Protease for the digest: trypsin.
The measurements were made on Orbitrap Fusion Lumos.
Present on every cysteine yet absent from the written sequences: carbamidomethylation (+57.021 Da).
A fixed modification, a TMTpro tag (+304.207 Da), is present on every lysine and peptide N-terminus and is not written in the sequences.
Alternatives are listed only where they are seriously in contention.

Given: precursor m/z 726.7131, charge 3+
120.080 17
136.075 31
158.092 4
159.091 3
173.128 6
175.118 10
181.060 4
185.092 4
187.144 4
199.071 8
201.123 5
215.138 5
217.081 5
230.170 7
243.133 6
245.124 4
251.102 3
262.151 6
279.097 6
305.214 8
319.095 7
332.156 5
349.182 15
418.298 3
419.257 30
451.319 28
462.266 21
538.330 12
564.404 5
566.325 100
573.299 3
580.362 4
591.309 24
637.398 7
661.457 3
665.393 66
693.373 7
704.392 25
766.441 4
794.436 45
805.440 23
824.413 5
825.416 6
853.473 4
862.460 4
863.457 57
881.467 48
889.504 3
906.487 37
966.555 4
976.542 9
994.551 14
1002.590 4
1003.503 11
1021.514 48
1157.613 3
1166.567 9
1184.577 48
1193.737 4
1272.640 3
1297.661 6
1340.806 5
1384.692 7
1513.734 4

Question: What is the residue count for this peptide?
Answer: The peptide is 16 residues long.

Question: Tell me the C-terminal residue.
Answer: R (arginine).

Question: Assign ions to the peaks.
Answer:
- 120.080: immonium F
- 136.075: immonium Y
- 158.092: y1-17
- 173.128: internal SL-28
- 175.118: y1
- 187.144: internal TL-28
- 199.071: internal ES-18
- 201.123: internal SL
- 215.138: internal TL
- 217.081: internal ES
- 243.133: internal LE
- 245.124: y2-17
- 251.102: internal YD-28
- 262.151: y2
- 279.097: internal YD
- 305.214: whole tag
- 332.156: y3-17
- 349.182: y3
- 419.257: b1
- 462.266: y4
- 538.330: a2
- 566.325: b2
- 573.299: y5-18
- 591.309: y5
- 637.398: a3
- 665.393: b3
- 704.392: y6
- 766.441: a4
- 794.436: b4
- 805.440: y7
- 853.473: a5
- 863.457: b5-18
- 881.467: b5
- 906.487: y8
- 966.555: a6
- 976.542: b6-18
- 994.551: b6
- 1003.503: y9-18
- 1021.514: y9
- 1157.613: b7
- 1166.567: y10-18
- 1184.577: y10
- 1272.640: b8
- 1297.661: y11
- 1384.692: y12
- 1513.734: y13

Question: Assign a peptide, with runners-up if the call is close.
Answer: NFVESLYDTTLELSSR (near certain, 99%)

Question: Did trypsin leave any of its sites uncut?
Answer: Missed sites: 0.

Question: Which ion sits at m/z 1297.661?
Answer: Assignment for m/z 1297.661: y11, i.e. the last 11 residues (LYDTTLELSSR), charge 1+.

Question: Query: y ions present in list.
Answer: y1, y2, y3, y4, y5, y6, y7, y8, y9, y10, y11, y12 and y13.